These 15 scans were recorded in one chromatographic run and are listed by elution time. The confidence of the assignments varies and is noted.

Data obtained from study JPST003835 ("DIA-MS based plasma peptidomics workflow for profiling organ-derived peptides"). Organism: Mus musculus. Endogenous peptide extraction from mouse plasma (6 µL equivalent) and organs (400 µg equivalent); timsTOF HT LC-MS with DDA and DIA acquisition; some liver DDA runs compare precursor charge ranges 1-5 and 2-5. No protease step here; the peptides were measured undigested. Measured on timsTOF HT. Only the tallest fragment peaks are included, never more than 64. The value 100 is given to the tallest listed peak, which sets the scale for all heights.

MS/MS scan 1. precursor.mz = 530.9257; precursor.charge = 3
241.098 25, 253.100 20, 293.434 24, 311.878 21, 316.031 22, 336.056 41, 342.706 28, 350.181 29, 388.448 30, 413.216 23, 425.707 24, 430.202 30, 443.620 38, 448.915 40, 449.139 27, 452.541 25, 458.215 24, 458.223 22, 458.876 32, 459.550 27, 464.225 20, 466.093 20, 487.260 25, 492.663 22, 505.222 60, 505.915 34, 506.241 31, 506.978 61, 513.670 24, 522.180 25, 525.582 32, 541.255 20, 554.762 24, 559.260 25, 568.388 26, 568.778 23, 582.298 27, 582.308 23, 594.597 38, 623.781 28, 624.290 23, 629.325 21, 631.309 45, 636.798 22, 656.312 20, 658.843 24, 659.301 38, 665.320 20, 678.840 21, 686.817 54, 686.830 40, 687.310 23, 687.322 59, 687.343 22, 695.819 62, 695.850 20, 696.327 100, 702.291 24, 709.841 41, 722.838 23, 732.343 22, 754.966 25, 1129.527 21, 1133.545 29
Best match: SIEQKEENKGGEDK
Probability: 80%
Fragment matches:
y5 505.222
y10 1133.545
y11(2+) 631.309
y12(2+) 695.819
b4 458.223
b12(2+) 665.320
b13(2+) 722.838
y4-18 430.202
y12-18(2+) 686.817
y12-17(2+) 687.310
b12-18(2+) 656.312
y12-18(2+) M+1 687.322
y12(2+) M+1 696.327

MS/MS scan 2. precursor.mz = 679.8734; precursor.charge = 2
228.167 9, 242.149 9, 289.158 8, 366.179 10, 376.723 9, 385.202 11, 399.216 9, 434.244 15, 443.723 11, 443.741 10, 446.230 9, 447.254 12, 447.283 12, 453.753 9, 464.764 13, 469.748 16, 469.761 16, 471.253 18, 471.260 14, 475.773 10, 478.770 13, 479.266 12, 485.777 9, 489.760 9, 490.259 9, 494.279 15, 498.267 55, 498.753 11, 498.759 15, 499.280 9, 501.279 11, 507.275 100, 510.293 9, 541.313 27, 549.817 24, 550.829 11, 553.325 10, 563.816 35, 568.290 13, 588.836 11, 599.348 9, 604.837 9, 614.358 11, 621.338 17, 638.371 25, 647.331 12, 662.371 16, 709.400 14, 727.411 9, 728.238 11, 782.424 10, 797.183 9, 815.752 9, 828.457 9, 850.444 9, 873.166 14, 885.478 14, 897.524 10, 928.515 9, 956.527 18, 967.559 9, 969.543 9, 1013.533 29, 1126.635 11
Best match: QAVKQTAASAGLVD
Probability: 45%
Fragment matches:
b7 727.411
b9 885.478
b10 956.527
b10(2+) 478.770
b11 1013.533
b11(2+) 507.275
b12 1126.635
b12(2+) 563.816
y4-18 385.202
b6-18 638.371
b7-18 709.400
b9-18(2+) 434.244
b10-18(2+) 469.761
b11-18(2+) 498.267
b11-17(2+) 498.759
b13-17(2+) 604.837
int(AGL) 242.149

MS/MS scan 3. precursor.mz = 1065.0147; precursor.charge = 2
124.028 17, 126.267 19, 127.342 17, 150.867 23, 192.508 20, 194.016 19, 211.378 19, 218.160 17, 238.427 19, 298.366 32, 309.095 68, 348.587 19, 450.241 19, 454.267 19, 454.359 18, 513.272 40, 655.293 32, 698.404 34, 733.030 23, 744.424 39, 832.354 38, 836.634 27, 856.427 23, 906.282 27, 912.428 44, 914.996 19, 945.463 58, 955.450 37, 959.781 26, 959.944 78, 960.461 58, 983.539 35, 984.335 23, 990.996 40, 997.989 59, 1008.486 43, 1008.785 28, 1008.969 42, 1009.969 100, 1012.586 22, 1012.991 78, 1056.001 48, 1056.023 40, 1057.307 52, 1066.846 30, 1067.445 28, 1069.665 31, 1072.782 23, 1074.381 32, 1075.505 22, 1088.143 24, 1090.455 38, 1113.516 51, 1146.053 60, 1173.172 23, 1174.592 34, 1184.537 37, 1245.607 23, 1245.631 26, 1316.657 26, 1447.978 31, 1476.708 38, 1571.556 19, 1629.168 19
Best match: LPGGTDNASAASAAGGSGPQRSLS
Probability: 90%
Fragment matches:
y10 945.463
y13 1174.592
y14 1245.607
y15 1316.657
y22(2+) 959.944
y23(2+) 1008.486
b7 655.293
b11 955.450
b13 1113.516
b14 1184.537
b21(2+) 912.428
prec-18(2+) 1056.001

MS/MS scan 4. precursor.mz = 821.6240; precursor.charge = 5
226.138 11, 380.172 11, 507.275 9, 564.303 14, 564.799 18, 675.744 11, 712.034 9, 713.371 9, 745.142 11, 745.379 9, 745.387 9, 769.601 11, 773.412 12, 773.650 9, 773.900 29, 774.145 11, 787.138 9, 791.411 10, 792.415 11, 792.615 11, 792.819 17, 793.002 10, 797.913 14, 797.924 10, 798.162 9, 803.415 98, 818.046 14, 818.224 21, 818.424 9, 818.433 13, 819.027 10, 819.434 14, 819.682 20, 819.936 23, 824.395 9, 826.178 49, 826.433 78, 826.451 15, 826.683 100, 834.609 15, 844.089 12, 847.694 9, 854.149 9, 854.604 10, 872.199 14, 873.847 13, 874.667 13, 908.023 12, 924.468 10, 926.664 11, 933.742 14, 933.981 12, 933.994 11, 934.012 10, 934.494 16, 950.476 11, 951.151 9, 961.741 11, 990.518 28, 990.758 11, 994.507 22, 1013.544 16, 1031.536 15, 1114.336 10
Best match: none found

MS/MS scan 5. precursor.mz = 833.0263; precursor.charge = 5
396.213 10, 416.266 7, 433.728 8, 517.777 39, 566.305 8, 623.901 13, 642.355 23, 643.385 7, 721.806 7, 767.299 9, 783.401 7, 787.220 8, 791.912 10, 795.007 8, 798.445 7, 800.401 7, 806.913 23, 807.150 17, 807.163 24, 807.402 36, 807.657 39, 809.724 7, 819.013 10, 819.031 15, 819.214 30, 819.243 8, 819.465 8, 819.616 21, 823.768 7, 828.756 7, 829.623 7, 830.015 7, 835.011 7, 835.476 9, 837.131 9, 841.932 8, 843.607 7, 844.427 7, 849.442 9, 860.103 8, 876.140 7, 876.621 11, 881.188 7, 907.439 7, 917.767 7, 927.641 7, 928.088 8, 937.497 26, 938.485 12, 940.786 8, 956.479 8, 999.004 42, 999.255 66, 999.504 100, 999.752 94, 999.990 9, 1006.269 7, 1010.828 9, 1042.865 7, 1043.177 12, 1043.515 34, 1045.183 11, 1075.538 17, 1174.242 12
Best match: not identified

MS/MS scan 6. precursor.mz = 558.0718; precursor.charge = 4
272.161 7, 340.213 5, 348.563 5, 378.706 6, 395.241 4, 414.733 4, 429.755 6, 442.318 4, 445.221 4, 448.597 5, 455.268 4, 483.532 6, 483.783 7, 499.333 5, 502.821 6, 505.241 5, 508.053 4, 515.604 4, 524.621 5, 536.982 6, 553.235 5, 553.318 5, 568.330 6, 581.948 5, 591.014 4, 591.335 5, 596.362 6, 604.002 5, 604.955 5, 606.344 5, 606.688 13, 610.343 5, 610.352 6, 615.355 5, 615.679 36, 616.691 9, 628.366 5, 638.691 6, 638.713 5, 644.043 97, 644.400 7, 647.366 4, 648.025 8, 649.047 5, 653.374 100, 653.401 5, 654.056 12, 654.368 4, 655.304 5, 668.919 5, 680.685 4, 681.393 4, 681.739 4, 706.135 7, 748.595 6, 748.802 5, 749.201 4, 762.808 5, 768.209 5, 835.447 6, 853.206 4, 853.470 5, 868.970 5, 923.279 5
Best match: LAGPPITSPPGGLAPRPGAYLKV
Probability: 25%
Alternative assignments: PRPLDAWLVPLFFATLM[Oxidation]LL 5%
Different peptides fit this precursor.
Fragment matches under the best match: none made

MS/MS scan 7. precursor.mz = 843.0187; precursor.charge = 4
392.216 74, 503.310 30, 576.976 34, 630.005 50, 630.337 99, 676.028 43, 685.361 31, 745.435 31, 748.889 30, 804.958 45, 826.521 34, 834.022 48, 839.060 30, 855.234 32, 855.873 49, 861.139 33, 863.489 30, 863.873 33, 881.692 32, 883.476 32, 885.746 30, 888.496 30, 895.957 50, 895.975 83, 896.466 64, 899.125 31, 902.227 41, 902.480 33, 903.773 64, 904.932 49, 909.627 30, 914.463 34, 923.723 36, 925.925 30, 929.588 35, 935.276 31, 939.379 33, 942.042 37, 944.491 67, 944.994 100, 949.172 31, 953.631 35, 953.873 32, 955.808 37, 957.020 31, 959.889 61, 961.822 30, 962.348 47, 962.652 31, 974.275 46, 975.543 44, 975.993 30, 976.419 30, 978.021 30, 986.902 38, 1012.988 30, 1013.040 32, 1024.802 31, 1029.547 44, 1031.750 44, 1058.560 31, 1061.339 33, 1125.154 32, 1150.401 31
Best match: unknown

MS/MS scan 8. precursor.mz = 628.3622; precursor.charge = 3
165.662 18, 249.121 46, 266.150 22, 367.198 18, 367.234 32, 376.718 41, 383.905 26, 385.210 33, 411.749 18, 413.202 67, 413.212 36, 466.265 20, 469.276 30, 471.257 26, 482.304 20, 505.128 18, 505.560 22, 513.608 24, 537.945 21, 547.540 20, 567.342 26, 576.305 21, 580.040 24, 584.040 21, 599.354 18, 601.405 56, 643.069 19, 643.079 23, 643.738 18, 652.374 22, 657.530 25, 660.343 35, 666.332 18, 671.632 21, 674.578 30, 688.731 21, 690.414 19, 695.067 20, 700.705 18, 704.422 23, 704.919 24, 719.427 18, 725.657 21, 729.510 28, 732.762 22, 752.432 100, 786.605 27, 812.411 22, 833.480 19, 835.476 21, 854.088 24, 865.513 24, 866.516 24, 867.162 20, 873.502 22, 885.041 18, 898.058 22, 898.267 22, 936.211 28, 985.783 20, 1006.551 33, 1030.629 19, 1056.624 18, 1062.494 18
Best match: unassigned

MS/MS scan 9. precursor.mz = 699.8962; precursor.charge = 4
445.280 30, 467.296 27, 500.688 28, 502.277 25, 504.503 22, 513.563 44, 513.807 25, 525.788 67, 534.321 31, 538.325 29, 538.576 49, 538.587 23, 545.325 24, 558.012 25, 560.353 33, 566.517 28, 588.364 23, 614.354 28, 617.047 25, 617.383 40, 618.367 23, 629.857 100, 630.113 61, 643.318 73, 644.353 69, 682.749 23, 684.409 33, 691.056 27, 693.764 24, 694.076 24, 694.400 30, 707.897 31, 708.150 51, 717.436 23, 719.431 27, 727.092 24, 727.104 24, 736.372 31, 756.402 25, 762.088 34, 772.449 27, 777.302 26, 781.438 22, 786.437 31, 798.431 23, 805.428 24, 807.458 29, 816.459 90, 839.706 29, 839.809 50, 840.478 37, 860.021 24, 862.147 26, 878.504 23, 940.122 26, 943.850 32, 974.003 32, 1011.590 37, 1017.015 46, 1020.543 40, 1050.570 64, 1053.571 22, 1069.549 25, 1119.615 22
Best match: not identified

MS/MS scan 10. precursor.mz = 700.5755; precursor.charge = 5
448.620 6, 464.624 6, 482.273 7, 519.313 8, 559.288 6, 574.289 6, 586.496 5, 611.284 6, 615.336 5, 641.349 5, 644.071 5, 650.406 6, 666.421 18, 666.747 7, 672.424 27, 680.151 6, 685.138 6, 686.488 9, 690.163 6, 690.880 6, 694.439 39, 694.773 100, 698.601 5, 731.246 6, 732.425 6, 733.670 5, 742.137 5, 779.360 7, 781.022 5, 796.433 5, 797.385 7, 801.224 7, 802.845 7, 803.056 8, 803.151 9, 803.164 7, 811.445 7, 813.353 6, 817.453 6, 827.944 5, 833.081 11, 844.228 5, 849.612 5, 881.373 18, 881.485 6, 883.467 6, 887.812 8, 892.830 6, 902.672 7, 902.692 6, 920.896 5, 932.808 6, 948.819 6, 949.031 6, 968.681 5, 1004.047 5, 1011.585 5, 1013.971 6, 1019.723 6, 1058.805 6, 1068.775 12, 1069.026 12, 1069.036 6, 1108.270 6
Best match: no confident match

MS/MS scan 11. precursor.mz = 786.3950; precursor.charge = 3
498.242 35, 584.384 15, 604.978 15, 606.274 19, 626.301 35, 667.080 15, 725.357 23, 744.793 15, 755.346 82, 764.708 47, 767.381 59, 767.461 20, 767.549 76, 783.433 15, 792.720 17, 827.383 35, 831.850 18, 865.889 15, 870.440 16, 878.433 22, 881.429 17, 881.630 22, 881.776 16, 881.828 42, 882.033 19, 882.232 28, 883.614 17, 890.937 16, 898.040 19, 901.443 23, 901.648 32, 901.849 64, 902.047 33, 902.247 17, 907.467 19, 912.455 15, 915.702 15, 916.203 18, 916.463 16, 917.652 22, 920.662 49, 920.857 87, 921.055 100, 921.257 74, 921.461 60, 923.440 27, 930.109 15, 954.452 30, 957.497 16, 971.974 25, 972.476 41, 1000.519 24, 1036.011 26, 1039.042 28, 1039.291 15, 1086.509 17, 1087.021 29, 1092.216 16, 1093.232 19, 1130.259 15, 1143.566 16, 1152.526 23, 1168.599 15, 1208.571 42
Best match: unknown

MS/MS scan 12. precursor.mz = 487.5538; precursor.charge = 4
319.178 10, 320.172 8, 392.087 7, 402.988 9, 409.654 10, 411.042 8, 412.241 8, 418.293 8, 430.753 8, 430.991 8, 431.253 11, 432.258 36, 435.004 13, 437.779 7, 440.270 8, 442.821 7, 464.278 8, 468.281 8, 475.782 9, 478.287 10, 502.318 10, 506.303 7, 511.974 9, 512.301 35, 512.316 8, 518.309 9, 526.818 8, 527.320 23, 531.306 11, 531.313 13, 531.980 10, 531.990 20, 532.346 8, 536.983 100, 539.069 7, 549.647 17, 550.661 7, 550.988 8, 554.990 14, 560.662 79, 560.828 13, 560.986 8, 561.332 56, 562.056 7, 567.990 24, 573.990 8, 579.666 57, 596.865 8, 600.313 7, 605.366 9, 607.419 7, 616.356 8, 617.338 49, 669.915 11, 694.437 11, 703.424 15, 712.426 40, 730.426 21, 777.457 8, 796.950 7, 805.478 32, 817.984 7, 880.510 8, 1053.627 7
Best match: none found

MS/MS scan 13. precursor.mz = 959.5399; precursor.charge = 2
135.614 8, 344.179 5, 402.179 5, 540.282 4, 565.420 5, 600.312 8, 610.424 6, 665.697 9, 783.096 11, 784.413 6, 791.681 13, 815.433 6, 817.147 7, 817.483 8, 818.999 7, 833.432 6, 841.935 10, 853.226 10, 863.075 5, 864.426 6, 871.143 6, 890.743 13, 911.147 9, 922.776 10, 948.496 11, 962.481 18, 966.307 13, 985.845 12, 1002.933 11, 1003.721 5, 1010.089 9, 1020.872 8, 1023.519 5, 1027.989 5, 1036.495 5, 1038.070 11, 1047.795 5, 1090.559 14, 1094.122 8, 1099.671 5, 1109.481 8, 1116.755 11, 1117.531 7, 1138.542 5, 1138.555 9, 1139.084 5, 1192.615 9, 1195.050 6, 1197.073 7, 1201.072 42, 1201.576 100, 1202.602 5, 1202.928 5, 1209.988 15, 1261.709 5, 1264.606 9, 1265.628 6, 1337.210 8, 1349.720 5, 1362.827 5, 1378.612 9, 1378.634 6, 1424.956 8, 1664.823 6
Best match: none found

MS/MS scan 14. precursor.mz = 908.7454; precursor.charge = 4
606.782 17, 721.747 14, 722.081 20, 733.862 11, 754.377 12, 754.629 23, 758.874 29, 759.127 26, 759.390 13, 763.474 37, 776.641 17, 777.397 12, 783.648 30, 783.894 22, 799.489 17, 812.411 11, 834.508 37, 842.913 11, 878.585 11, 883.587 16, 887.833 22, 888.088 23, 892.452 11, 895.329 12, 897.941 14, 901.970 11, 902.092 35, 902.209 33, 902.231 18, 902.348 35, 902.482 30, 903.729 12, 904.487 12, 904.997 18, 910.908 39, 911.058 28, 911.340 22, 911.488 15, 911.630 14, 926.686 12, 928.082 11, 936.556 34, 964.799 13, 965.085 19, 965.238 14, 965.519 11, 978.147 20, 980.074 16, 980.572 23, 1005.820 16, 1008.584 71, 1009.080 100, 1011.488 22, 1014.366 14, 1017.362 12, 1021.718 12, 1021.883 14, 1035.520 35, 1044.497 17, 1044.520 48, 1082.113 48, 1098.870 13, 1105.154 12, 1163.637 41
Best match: unassigned

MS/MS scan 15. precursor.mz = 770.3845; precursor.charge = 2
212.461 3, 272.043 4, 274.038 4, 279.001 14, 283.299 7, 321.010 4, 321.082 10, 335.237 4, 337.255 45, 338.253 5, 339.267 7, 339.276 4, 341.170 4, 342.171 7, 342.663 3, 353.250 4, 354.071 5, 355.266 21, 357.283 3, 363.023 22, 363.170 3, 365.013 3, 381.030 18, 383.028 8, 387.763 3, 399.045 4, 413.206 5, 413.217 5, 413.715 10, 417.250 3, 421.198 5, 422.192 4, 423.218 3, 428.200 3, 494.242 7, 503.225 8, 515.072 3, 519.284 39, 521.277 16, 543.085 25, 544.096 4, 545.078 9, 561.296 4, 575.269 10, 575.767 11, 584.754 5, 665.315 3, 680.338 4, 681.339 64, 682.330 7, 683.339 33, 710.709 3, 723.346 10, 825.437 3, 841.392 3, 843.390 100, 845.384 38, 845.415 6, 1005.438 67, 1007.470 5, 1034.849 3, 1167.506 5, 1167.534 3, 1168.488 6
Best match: unassigned